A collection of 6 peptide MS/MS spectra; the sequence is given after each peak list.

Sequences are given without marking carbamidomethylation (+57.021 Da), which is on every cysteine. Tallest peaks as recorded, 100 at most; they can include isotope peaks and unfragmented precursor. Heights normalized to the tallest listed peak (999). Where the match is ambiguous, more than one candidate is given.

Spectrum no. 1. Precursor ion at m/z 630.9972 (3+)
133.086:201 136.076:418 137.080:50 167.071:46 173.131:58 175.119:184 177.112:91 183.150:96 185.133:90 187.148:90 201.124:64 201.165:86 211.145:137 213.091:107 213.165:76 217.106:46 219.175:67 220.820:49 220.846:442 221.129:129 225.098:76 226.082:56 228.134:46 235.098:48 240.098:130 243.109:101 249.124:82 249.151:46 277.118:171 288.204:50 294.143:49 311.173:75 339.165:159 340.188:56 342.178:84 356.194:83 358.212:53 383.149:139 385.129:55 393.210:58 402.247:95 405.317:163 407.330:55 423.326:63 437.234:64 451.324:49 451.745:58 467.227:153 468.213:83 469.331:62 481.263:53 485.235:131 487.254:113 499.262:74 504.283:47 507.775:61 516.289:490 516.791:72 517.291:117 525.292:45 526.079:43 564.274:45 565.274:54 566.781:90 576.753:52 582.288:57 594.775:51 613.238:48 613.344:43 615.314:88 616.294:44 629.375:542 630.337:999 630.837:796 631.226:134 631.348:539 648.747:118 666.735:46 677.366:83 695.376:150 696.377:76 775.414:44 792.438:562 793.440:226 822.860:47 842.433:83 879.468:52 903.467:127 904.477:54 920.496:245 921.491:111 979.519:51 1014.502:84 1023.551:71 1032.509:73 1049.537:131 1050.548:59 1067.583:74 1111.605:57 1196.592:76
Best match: QNLEPLFEQYINNLR
Estimated confidence: 99%
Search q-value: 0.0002
Neutral mass: 1889.970 Da
Fragment matches: imm Y 136.076; imm Y 13C 137.080; y1 175.119; internal PL-CO 183.150; internal PL 211.145; b2-H2O 225.098; b2-NH3 226.082; internal NL 228.134; b2 243.109; internal FE-CO 249.124; internal FE 277.118; y2 288.204; b3-NH3 339.165; internal LEP 340.188; internal INN 342.178; b3 356.194; internal PLF 358.212; y3 402.247; b4-H2O 467.227; b4-NH3 468.213; b4 485.235; internal EPLF 487.254; y4-NH3 499.262; y4 516.289; y4 13C 517.291; b5-H2O 564.274; b5 582.288; internal PLFEQ 615.314; y5 629.375; b6-H2O 677.366; b6 695.376; b6 13C 696.377; y6-NH3 775.414; y6 792.438; y6 13C 793.440; b7 842.433; y7-NH3 903.467; y7-NH3 13C 904.477; y7 920.496; y7 13C 921.491; y8-NH3 1032.509; y8 1049.537; y8 13C 1050.548

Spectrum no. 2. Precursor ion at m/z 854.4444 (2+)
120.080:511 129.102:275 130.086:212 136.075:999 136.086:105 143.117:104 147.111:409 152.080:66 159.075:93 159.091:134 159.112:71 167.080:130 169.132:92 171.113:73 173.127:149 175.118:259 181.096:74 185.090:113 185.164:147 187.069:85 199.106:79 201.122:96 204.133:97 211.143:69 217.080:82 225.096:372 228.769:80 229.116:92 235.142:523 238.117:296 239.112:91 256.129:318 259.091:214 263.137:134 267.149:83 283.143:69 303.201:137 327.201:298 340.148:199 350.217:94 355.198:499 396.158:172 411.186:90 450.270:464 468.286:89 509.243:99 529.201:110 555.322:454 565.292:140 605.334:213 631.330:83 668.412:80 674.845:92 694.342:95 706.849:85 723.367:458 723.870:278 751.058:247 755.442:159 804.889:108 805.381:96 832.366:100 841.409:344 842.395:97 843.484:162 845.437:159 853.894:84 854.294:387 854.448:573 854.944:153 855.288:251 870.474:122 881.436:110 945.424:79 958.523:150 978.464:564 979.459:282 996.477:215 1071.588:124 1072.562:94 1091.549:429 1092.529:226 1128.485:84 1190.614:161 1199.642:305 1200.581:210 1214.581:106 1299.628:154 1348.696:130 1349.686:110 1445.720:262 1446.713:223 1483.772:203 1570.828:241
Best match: VYPSAVLHFEDFGVK
Estimated confidence: 99%
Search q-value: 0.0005
Neutral mass: 1706.874 Da
Fragment matches: imm F 120.080; y1-H2O 129.102; y1-NH3 130.086; imm Y 136.075; y1 147.111; a2 235.142; internal PSA-H2O 238.117; internal PSA 256.129; b2 263.137; y3 303.201; internal VLH 350.217; internal PSAV 355.198; y4 450.270; internal HFED 529.201; y5 565.292; internal PSAVLH 605.334; y11^2 631.330; y12^2 674.845; y6 694.342; y13^2 723.367; y13^2 13C 723.870; y14^2 804.889; y7 841.409; parent-H2O^2 845.437; y8 978.464; y8 13C 979.459; y9 1091.549; y10 1190.614; y12 1348.696; y13 1445.720; y13 13C 1446.713

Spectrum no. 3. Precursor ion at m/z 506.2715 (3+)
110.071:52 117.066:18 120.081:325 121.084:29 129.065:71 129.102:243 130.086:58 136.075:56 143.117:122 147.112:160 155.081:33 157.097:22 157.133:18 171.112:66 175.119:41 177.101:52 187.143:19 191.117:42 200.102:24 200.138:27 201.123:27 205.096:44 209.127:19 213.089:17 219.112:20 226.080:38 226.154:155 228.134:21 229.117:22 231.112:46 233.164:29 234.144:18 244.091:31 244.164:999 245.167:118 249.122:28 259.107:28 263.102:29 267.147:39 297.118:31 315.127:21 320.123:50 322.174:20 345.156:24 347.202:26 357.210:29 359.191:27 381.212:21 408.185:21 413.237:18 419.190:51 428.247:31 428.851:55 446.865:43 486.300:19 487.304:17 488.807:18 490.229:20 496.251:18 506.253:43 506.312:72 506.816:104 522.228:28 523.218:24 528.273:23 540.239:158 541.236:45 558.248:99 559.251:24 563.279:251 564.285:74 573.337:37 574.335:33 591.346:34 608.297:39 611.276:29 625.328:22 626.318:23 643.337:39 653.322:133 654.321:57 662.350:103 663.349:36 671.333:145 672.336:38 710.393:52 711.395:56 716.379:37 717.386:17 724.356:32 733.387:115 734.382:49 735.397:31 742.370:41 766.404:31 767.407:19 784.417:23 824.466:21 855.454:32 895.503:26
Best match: ENAKDIIAVGFDPK
Estimated confidence: 99%
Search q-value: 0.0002
Neutral mass: 1515.793 Da
Fragment matches: imm F 120.081; imm F 13C 121.084; y1-H2O 129.102; y1-NH3 130.086; internal AV-CO 143.117; y1 147.112; internal VG 157.097; internal AV 171.112; internal GF-CO 177.101; internal AK 200.138; internal DI-CO 201.123; internal GF 205.096; b2-H2O 226.080; y2-H2O 226.154; internal AVG 228.134; internal DI 229.117; b2 244.091; y2 244.164; y2 13C 245.167; internal FD 263.102; b3-H2O 297.118; b3 315.127; internal GFD 320.123; internal KDI 357.210; y3 359.191; internal DIIA 413.237; internal VGFD 419.190; internal AKDI 428.247; b5-H2O 540.239; b5 558.248; b5 13C 559.251; y5 563.279; y5 13C 564.285; a6 643.337; b6-H2O 653.322; b6-H2O 13C 654.321; y6 662.350; y6 13C 663.349; b6 671.333; b6 13C 672.336; y7 733.387; b7-H2O 766.404; b7-H2O 13C 767.407; b7 784.417; b8 855.454

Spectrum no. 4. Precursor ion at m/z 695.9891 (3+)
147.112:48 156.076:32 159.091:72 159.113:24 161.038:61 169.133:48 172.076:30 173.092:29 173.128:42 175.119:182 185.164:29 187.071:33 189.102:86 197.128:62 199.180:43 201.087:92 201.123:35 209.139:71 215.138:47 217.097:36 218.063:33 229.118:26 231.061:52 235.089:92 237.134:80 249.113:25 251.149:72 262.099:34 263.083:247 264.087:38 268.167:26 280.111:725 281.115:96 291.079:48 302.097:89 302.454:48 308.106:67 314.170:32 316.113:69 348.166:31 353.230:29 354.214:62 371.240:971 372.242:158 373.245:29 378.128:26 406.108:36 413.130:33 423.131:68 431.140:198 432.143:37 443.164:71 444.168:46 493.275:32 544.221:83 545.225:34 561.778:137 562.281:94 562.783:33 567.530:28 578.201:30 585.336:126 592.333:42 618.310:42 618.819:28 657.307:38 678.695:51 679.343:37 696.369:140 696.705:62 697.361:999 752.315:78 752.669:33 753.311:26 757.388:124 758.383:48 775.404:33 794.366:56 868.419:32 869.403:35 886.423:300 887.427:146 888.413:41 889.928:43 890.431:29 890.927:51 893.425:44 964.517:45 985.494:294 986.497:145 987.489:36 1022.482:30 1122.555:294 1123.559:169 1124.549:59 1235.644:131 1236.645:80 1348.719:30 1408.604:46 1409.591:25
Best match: CFDDAEIIHVEGDVDPVR
Estimated confidence: 99%
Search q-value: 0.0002
Neutral mass: 2084.945 Da
Fragment matches: internal PV-CO 169.133; internal AE-CO 173.092; y1 175.119; internal DA 187.071; internal PV 197.128; internal AE 201.087; internal VE-CO 201.123; internal HV-CO 209.139; internal VE 229.118; internal DD 231.061; internal HV 237.134; internal IH 251.149; a2 280.111; a2 13C 281.115; internal DDA 302.097; b2 308.106; internal AEI 314.170; internal DAE 316.113; y3-H2O 353.230; y3-NH3 354.214; y3 371.240; y3 13C 372.242; y3 13C2 373.245; internal FDD 378.128; b3 423.131; internal DDAE 431.140; internal DDAE 13C 432.143; internal EIIH 493.275; y10^2 561.778; y10^2 13C 562.281; y10^2 13C2 562.783; y5 585.336; y7 757.388; y8-H2O 868.419; y8-NH3 869.403; y8 886.423; y8 13C 887.427; y16^2 889.928; y16^2 13C 890.431; y16^2 13C2 890.927; y9 985.494; y9 13C 986.497; y10 1122.555; y10 13C 1123.559; y11 1235.644; y11 13C 1236.645; y12 1348.719

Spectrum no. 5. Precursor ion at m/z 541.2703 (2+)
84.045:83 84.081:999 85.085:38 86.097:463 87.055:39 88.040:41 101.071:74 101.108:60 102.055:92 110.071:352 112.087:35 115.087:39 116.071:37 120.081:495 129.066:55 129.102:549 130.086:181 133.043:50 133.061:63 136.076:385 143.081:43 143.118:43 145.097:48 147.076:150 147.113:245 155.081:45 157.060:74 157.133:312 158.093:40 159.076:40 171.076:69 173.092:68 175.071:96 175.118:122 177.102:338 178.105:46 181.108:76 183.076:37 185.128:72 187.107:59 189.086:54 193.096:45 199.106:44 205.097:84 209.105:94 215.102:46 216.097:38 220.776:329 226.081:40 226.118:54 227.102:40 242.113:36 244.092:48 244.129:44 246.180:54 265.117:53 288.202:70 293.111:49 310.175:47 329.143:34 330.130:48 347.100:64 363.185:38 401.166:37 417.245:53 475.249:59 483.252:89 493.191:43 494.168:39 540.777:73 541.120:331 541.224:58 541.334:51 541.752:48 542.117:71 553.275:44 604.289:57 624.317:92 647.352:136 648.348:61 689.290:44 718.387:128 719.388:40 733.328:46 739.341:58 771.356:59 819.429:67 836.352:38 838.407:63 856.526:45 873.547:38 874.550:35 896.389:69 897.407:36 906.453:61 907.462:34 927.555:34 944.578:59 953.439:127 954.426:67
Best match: KDVDACFVK
Estimated confidence: 99%
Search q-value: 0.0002
Neutral mass: 1080.526 Da
Fragment matches: imm K-NH3 84.081; imm K-NH3 13C 85.085; imm D 88.040; a1 101.108; imm F 120.081; y1-H2O 129.102; y1-NH3 130.086; imm C(cam) 133.043; y1 147.113; b2-H2O 226.118; b2-NH3 227.102; b2 244.129; y2 246.180; y4 553.275; y5 624.317; b6 689.290; y6 739.341; b7 836.352; y7 838.407; y8 953.439

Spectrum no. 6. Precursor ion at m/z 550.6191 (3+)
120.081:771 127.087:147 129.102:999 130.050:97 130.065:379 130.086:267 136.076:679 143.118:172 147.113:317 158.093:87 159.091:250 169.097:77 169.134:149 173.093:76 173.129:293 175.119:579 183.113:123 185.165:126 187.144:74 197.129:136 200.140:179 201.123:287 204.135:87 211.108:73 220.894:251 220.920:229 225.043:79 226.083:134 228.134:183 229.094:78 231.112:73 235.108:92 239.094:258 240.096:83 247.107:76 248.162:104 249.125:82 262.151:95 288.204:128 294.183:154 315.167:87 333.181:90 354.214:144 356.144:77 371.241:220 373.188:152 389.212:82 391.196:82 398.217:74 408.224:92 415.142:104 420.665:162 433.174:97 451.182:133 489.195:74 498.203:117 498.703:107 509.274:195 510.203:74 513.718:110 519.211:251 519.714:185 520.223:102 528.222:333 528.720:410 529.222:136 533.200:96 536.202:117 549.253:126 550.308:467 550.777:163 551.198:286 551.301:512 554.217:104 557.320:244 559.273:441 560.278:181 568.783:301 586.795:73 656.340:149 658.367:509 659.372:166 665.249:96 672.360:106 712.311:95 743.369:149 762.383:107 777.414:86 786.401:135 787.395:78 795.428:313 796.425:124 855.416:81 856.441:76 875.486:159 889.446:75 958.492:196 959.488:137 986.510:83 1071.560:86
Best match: KSDFTLYHTWPVR
Estimated confidence: 99%
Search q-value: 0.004
Neutral mass: 1648.835 Da
Fragment matches: imm F 120.081; imm Y 136.076; y1-NH3 158.093; imm W 159.091; y1 175.119; y3-NH3 354.214; y3 371.241; y6-H2O^2 389.212; y6^2 398.217; internal SDFT 451.182; y4 557.320; y5 658.367; y5 13C 659.372; y6-H2O 777.414; y6 795.428; y6 13C 796.425; y7 958.492; y7 13C 959.488

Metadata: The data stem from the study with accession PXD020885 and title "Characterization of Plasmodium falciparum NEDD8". The sample was taken from Saccharomyces cerevisiae. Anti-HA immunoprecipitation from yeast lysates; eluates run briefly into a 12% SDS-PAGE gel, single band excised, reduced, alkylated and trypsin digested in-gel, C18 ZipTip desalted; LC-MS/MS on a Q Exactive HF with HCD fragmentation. Sample details: strain: BY4741; material: anti-HA immunoprecipitate of cell lysate; genotype: rub1 deletion expressing HA-tagged P. falciparum NEDD8; treatment: anti-HA immunoprecipitation; medium: YPD; extract: in-gel tryptic digest. The enzyme used for digestion was trypsin. Data were collected with HCD fragmentation on Q Exactive HF.